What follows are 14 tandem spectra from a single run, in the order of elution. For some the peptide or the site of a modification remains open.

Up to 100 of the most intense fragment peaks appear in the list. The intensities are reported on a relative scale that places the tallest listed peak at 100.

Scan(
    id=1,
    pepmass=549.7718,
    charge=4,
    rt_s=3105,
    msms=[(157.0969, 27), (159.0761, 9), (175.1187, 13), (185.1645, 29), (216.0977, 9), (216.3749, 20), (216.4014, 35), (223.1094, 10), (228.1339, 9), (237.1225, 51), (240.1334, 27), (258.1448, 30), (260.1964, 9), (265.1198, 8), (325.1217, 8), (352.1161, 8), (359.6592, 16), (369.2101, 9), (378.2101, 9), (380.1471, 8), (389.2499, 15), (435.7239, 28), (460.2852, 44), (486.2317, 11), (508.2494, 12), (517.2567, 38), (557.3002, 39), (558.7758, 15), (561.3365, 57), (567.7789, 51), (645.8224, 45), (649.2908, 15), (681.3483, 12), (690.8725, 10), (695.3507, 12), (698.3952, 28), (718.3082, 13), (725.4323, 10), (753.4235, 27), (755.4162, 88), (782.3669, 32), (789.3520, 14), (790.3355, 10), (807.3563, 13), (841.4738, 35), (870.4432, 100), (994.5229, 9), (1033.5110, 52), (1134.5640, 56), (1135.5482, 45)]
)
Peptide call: no reliable match

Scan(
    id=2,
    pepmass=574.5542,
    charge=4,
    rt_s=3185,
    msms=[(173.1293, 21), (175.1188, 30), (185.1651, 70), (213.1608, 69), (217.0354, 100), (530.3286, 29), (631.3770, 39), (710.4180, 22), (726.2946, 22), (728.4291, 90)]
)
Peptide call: IVVMDKGHM(+15.99)VQQANPTELLR 50%; or IVVM(+15.99)DKGHMVQQANPTELLR 40%
Same sequence; the site is what is uncertain.
Source protein: Quaternary amine transport ATP-binding protein (IGS65_007385, A0AAX1K1G4)
Position in protein: 210-229
Peak identities (first sequence): 175.1188 = y1; 185.1651 = a2; 213.1608 = b2; 530.3286 = y4; 631.3770 = y5; 710.4180 = y6-H2O; 728.4291 = y6

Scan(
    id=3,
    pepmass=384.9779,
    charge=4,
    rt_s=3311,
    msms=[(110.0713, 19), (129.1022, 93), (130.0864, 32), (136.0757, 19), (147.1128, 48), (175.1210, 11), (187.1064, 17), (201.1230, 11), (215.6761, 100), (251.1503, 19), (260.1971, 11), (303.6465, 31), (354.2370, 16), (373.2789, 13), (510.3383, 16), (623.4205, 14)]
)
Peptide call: MKLAQDVQLHLLK 90%
PTMs: none
Bonds covered: 5 of 12
Source protein: Insulinase family protein (IGS65_007540, A0AAX1K1J2)
Position in protein: 1-13
Peak identities: 110.0713 = H immonium; 129.1022 = y1-H2O; 130.0864 = y1-NH3; 147.1128 = y1; 260.1971 = y2; 373.2789 = y3; 510.3383 = y4; 623.4205 = y5

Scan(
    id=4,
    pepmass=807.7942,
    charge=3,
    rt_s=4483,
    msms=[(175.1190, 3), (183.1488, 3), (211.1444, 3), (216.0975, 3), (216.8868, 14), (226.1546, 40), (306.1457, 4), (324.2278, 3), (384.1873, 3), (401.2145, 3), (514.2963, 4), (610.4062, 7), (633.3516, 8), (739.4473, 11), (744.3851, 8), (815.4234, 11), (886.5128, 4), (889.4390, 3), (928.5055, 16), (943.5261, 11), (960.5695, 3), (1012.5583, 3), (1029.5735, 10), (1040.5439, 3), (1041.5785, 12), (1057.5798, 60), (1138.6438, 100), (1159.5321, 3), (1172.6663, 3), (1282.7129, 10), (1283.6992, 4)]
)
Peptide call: unassigned

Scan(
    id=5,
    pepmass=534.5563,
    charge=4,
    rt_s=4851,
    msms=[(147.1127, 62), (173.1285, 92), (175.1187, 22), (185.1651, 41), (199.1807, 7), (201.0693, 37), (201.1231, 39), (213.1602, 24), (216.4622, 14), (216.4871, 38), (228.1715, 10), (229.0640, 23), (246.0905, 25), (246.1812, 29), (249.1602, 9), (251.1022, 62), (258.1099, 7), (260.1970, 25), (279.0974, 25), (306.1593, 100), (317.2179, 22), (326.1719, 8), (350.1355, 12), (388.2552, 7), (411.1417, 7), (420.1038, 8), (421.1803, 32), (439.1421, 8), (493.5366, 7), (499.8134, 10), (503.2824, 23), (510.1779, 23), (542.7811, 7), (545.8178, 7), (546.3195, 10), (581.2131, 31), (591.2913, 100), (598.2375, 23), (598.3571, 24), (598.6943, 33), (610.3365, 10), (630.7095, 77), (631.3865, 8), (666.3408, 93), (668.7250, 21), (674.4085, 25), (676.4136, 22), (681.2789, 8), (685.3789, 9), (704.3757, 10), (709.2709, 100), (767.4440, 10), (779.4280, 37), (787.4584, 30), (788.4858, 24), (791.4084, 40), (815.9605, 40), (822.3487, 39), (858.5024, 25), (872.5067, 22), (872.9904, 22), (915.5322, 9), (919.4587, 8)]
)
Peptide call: MNPPLRLEADRLAVIEGLK 65%; or anything else 35%
Peak identities: 147.1127 = y1; 229.0640 = b2-NH3; 246.0905 = b2; 260.1970 = y2; 317.2179 = y3; 598.3571 = y16³⁺; 598.6943 = y16³⁺+i; 630.7095 = y17³⁺; 668.7250 = y18³⁺

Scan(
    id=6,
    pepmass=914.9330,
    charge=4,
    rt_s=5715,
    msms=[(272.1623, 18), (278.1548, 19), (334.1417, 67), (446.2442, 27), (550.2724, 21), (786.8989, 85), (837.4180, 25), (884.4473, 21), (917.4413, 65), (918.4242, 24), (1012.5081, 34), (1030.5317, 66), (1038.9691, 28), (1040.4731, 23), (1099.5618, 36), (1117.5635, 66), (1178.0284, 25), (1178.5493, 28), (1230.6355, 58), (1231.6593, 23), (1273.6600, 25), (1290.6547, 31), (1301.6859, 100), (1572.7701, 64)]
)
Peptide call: unidentified

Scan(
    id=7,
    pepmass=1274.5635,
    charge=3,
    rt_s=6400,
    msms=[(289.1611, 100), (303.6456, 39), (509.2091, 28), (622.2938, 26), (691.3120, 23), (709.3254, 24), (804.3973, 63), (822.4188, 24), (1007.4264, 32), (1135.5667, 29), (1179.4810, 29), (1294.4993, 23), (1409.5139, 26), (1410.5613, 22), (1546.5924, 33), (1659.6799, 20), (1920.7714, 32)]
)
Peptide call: AANDHLSILEAWSYDDTPYLHDDGDNMINMDNR 60%; or AANDHLSILEAWSYNDTPYLHDDGDNMINMDNR picked at isotope +1 30%
The evidence is split between these peptides.
Peak identities (first sequence): 289.1611 = y2; 509.2091 = b5; 622.2938 = b6; 691.3120 = b7-H2O; 709.3254 = b7; 804.3973 = b8-H2O; 822.4188 = b8; 1007.4264 = y8; 1135.5667 = b11; 1179.4810 = y10; 1294.4993 = y11; 1409.5139 = y12; 1546.5924 = y13; 1659.6799 = y14

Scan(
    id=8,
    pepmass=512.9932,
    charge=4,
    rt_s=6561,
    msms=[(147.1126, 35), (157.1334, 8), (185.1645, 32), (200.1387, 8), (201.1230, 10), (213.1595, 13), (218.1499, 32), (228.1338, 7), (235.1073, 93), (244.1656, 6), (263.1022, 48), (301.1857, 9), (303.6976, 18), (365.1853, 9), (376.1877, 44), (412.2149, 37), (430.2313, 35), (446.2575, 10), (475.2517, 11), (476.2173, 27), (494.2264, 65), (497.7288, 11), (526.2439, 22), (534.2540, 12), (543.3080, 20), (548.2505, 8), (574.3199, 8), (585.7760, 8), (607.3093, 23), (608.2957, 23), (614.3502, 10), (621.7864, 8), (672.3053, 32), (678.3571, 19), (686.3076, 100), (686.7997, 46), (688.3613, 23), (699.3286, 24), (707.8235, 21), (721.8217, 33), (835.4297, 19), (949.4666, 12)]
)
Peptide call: unassigned

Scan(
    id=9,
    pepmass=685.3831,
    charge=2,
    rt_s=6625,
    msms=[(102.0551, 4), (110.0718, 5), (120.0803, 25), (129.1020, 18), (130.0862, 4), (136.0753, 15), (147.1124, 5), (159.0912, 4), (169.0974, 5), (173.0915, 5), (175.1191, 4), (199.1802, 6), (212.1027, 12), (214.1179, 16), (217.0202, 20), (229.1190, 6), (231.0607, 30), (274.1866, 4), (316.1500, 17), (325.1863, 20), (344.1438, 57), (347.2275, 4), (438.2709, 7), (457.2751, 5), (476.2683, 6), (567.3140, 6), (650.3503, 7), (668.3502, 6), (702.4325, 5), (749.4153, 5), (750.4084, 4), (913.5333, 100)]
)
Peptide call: not identified

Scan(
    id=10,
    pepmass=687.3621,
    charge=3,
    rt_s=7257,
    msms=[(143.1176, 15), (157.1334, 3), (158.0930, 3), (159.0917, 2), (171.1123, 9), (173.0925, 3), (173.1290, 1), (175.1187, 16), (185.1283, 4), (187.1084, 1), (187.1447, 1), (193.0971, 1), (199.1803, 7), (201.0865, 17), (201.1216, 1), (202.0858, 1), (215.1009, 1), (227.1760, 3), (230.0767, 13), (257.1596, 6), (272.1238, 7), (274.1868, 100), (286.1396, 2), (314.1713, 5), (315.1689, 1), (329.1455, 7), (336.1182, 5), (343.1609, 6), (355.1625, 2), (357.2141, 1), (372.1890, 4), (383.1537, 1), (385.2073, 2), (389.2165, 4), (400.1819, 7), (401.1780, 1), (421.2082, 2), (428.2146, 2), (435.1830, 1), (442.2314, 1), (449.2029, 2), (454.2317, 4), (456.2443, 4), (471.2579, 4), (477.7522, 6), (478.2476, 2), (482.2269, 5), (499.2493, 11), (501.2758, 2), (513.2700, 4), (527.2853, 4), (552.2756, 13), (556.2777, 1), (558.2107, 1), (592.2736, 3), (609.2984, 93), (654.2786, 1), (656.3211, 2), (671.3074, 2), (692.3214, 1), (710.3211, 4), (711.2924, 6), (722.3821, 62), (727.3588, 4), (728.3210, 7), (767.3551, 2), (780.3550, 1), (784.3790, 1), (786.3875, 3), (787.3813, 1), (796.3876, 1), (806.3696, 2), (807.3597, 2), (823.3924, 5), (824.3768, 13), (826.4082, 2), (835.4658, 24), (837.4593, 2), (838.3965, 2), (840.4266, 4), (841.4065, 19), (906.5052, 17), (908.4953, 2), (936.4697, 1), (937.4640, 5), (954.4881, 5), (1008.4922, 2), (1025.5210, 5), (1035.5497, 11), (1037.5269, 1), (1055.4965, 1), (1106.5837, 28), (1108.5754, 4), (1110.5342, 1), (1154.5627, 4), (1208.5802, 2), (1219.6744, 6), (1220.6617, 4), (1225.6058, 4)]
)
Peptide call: no peptide assigned

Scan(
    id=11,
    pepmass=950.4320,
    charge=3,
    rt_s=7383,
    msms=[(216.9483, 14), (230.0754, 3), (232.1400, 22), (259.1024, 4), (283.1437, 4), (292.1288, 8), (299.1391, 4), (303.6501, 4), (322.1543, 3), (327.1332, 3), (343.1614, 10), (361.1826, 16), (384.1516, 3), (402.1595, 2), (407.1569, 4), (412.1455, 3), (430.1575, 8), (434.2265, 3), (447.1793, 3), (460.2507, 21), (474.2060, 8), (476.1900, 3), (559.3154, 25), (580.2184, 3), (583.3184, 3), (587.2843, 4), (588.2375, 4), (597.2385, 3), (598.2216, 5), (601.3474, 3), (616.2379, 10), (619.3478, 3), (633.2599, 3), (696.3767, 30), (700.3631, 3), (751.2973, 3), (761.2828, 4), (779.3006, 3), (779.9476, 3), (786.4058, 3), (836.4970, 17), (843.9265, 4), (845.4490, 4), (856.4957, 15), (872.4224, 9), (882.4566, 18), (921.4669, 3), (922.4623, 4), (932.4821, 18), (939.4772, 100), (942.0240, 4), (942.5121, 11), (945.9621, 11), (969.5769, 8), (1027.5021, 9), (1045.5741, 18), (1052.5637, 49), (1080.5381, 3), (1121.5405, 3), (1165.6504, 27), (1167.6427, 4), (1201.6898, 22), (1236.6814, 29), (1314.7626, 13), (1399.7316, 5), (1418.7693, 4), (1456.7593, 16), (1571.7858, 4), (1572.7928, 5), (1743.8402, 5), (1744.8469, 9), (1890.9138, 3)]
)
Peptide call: unidentified

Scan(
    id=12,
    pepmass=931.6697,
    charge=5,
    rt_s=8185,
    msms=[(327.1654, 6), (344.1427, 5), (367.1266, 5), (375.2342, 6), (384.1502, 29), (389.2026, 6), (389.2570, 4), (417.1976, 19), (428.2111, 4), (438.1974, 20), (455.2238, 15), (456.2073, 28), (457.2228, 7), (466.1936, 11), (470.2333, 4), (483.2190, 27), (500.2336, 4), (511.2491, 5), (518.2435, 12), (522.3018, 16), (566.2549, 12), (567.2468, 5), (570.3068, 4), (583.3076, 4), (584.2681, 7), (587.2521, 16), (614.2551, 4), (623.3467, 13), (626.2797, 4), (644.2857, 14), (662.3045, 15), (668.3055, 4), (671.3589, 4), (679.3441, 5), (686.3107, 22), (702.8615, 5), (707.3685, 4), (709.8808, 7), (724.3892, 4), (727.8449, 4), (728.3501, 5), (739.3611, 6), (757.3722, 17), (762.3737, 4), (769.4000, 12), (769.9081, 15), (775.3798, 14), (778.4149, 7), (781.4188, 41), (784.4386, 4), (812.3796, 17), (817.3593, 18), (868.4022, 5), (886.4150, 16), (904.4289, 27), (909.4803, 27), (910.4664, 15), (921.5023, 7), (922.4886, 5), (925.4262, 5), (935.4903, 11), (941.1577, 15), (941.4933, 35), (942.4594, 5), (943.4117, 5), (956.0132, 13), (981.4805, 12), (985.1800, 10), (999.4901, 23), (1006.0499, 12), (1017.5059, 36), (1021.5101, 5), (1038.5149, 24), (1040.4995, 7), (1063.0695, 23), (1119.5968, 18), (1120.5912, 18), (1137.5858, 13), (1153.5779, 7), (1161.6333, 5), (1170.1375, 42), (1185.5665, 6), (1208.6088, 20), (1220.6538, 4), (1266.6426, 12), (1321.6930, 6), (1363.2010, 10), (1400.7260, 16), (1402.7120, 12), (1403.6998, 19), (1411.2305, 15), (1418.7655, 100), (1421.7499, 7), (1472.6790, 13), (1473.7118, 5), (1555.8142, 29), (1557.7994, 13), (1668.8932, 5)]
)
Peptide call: none found

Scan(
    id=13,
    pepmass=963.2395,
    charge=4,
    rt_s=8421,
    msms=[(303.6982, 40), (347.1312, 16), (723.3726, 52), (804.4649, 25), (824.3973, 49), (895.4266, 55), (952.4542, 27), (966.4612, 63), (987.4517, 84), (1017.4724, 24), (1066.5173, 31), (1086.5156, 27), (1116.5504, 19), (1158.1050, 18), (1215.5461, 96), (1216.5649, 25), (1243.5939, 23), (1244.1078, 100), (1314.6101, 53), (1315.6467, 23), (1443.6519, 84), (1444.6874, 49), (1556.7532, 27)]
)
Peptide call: not identified

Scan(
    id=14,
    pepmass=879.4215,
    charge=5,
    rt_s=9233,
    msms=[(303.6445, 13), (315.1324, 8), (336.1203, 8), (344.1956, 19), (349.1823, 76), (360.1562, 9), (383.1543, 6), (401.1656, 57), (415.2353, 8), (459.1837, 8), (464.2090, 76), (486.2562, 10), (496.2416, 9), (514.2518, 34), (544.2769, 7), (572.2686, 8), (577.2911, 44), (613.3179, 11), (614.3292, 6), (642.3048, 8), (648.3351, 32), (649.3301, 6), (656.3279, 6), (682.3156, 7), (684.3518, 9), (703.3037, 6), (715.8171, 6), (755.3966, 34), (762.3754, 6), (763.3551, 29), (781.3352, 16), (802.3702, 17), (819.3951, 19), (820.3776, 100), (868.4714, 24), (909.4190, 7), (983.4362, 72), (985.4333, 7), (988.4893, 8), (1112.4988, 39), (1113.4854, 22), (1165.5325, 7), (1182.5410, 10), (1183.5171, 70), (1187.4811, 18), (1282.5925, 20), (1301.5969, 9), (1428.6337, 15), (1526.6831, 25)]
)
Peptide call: no confident match

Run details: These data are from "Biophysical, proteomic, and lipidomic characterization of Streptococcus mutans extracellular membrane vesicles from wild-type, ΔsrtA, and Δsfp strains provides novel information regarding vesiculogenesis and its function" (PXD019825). The sample material stems from Streptococcus mutans serotype C. Sample details: material: cytoplasmic membrane; medium: Terleckyj defined medium; genotype: srtA deletion. enzyme=trypsin. Data were collected on Q Exactive HF.